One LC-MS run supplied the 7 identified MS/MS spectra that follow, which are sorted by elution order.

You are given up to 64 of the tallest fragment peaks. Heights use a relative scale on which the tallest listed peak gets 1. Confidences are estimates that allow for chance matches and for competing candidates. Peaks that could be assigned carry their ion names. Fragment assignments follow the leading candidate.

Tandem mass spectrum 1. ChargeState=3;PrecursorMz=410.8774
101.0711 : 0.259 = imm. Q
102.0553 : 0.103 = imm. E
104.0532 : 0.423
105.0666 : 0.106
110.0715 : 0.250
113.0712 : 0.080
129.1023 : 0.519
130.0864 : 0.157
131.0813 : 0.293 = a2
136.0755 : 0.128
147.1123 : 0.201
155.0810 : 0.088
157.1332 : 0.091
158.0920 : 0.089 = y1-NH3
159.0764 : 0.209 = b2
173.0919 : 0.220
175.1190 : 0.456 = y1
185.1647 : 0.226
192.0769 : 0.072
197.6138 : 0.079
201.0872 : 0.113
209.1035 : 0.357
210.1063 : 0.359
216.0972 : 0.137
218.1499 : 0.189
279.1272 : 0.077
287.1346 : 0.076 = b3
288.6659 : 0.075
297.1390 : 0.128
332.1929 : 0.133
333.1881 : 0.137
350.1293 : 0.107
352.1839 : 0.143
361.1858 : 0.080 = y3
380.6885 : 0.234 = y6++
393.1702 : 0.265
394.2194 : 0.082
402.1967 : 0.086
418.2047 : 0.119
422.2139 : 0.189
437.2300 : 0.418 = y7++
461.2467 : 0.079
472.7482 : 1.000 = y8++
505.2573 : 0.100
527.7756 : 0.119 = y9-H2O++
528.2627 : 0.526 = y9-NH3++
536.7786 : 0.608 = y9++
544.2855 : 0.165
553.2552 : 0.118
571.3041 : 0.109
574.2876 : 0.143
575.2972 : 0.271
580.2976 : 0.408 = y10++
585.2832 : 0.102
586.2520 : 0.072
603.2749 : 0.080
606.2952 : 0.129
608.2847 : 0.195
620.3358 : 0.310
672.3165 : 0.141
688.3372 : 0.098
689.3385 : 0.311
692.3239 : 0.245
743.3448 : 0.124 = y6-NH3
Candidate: ASQALNERGER
How sure: 0.99
Monoisotopic mass: 1229.6113 Da
Explained intensity: 38%
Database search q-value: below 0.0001
Precursor neutral mass: 1229.610 Da

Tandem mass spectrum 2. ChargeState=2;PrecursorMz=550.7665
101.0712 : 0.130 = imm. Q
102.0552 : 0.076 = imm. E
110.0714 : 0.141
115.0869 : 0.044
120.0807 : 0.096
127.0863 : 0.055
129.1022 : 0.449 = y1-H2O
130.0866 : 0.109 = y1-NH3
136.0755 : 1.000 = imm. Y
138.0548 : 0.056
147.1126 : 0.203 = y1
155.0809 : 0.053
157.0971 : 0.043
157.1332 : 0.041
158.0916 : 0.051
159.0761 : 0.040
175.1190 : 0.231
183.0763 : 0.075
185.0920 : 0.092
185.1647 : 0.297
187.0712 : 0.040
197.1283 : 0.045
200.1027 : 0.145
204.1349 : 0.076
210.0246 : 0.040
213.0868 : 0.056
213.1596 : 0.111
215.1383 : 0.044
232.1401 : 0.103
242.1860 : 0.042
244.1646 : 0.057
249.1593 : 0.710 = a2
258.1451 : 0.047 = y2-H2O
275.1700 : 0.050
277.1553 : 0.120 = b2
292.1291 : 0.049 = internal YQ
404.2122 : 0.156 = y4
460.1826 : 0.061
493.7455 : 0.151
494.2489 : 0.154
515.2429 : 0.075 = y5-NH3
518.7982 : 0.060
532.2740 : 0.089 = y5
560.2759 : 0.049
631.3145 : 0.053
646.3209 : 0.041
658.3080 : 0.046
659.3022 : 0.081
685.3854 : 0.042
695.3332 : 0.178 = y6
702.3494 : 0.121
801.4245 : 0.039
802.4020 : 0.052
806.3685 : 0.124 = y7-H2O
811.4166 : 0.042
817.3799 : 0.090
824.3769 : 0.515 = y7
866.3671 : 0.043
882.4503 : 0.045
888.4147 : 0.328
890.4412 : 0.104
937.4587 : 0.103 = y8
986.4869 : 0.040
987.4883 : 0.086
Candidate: YIEYQGAEK
How sure: 0.99
Monoisotopic mass: 1099.5186 Da
Explained intensity: 52%
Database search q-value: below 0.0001
Precursor neutral mass: 1099.518 Da

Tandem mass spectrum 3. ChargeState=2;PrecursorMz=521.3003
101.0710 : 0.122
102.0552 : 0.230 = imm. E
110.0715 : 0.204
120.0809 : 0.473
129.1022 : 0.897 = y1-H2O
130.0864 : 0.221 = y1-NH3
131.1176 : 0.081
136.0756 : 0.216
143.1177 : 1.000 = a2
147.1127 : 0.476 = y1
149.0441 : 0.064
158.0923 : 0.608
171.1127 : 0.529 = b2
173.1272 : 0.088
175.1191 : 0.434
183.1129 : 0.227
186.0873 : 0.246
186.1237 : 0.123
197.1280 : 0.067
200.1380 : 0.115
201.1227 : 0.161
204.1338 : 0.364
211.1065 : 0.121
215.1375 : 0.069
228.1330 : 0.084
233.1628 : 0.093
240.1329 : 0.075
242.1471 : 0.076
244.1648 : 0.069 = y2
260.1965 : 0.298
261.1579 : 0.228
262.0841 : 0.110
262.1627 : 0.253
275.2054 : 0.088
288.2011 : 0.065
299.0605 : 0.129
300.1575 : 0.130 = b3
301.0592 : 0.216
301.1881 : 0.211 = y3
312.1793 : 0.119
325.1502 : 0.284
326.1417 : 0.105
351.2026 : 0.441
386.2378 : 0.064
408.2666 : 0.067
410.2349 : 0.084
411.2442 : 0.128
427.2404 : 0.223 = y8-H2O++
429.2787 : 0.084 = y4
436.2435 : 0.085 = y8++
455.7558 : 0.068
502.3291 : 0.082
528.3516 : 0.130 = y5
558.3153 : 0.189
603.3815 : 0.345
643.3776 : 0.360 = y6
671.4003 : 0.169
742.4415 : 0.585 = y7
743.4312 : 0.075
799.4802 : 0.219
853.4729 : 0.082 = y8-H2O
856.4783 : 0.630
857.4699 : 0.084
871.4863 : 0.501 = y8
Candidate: GLEVDVKGPK
How sure: 0.99
Monoisotopic mass: 1040.5866 Da
Explained intensity: 40%
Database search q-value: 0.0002
Precursor neutral mass: 1040.586 Da

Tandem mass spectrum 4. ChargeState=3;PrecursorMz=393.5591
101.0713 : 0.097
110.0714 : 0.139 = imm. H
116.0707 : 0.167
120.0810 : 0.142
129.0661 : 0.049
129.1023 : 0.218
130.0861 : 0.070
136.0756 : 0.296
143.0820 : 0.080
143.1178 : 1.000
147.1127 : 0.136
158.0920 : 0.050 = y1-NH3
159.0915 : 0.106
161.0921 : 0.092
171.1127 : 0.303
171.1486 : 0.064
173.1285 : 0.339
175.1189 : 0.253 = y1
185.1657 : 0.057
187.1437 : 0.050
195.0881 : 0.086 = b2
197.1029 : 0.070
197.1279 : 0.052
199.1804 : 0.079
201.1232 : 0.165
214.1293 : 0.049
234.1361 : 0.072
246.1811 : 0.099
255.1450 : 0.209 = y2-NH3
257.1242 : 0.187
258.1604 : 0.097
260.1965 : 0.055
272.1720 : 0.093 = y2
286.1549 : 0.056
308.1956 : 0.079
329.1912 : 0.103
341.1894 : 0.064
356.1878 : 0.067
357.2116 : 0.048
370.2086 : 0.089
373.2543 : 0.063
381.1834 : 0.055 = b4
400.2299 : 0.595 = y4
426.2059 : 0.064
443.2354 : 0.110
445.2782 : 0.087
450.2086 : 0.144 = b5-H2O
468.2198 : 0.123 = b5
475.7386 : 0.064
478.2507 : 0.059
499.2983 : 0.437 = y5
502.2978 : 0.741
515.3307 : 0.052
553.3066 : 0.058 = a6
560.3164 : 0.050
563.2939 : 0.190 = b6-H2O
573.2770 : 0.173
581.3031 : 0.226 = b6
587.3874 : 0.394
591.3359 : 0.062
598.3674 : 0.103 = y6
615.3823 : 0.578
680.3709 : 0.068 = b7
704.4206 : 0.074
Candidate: HGSVSIVVGAPR
How sure: 0.99
Monoisotopic mass: 1177.6568 Da
Explained intensity: 28%
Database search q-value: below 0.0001
Precursor neutral mass: 1177.655 Da

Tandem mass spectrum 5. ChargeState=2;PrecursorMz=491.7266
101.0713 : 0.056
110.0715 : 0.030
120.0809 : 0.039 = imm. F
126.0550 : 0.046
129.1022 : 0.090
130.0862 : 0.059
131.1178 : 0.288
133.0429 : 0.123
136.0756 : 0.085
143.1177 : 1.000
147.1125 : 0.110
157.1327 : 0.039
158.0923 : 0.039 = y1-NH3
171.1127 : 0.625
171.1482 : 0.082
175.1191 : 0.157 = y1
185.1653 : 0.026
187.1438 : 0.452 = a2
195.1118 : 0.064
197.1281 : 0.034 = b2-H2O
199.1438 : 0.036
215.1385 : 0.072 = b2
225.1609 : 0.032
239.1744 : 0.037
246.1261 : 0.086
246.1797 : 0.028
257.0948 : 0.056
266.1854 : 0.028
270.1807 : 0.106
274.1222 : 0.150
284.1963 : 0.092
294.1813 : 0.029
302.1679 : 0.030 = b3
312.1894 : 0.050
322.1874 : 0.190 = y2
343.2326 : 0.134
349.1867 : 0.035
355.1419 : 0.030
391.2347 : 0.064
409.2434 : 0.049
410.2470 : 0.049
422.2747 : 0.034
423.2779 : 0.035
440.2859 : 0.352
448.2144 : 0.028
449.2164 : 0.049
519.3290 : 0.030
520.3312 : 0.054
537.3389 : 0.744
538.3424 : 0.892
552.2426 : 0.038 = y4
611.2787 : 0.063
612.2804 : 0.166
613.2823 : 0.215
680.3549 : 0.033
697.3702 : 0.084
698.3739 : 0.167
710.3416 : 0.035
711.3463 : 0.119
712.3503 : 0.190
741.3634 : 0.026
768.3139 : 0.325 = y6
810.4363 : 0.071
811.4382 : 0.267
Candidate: TLSEDDFR
How sure: 0.98
Monoisotopic mass: 981.4403 Da
Explained intensity: 16%
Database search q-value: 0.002
Precursor neutral mass: 981.439 Da
Likely also present: AVLC[Carbamidomethyl]PPPVK/2 at m/z 490.78, with y1 147.1125, b2 171.1127, y2 246.1797, b3 284.1963, y3 343.2326, y4 440.2859, y5 537.3389, y6 697.3702

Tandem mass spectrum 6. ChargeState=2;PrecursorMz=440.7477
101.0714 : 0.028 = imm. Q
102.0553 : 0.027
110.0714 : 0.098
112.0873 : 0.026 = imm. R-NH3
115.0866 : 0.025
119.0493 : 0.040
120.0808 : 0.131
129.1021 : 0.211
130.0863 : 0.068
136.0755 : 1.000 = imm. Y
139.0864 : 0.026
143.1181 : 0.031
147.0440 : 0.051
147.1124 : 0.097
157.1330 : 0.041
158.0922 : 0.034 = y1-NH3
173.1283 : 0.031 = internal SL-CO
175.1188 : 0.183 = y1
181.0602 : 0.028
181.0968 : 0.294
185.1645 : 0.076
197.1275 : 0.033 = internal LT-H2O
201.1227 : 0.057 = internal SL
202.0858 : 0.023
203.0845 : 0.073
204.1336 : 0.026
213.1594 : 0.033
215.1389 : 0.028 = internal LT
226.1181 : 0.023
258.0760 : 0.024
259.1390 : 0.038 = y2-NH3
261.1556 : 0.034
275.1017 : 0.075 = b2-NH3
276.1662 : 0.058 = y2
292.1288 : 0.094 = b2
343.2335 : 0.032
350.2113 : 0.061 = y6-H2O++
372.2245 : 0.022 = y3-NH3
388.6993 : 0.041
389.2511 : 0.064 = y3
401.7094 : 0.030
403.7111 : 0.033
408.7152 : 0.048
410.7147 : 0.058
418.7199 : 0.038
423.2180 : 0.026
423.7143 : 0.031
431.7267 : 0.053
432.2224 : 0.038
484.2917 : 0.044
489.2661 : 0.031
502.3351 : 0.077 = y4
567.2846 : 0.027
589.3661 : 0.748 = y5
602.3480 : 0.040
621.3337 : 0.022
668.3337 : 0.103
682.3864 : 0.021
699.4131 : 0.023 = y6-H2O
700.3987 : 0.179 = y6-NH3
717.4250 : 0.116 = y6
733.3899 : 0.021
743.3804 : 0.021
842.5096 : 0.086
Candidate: YQSLLTR
How sure: 0.99
Monoisotopic mass: 879.4814 Da
Explained intensity: 56%
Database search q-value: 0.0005
Precursor neutral mass: 879.481 Da

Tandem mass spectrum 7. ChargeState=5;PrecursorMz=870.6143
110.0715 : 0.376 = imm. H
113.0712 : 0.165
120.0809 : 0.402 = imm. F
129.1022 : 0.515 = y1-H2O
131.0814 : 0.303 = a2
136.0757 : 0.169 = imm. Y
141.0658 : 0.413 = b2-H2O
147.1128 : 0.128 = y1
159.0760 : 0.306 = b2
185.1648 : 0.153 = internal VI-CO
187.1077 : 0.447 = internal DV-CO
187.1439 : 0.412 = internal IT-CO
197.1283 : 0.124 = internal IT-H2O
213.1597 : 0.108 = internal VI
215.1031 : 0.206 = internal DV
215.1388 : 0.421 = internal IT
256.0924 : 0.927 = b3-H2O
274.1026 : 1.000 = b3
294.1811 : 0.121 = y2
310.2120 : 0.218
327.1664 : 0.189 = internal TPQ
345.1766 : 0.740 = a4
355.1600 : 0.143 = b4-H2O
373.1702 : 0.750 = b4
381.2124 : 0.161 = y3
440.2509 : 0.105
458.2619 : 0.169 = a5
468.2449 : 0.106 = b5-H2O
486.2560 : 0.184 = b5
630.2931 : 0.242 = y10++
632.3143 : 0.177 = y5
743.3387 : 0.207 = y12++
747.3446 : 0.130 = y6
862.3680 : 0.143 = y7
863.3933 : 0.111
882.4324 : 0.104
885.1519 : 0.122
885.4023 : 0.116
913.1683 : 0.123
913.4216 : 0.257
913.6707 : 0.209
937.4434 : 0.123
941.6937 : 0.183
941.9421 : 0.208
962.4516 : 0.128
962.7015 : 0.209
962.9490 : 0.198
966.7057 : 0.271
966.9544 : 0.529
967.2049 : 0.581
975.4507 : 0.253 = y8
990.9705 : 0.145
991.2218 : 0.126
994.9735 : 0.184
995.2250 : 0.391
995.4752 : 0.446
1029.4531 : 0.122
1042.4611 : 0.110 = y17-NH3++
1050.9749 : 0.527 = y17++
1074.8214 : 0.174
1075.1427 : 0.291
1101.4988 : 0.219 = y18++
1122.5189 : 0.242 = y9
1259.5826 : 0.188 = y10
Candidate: GTDVITLLNTVHYDSDQFKTPQEFNPEHFLDDNHSFK
How sure: 0.90
Monoisotopic mass: 4348.0349 Da
Explained intensity: 66%
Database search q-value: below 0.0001
Precursor neutral mass: 4348.035 Da

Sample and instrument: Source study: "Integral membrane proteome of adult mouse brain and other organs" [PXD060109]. Sample source (organism): Mus musculus. The sample: genotype: wild type; material: lung; extract: integral membrane fraction (carbonate-extracted); time: adult. The digestion used trypsin.